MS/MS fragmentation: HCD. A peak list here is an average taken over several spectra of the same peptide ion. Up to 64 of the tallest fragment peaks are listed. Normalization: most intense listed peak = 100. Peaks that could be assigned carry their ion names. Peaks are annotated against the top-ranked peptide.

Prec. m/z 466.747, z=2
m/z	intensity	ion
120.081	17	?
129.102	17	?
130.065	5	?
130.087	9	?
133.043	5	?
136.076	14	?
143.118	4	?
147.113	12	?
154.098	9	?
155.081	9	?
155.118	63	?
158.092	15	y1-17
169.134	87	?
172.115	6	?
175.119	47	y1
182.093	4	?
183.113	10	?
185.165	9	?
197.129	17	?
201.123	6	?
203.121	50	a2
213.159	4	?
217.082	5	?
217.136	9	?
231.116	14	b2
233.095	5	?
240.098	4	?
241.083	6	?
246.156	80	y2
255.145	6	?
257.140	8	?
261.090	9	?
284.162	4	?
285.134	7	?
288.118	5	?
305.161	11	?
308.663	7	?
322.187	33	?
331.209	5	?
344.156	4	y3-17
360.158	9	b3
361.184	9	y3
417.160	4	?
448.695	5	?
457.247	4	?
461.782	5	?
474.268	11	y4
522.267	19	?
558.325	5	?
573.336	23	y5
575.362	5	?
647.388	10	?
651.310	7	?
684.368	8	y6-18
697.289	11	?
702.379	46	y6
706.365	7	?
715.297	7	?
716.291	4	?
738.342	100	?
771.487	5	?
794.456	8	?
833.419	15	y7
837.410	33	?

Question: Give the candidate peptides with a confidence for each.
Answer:
1. VMEVIDAR | confident

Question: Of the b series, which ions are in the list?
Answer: b2 and b3.

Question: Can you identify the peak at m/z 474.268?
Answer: Ion y4 is the peak at m/z 474.268: the last 4 residues (IDAR), charge 1+.

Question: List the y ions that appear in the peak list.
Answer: y1, y2, y3, y4, y5, y6 and y7.

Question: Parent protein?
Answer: Dihydrofolate synthase/folylpolyglutamate synthase (folC, P08192), residues 410 to 417.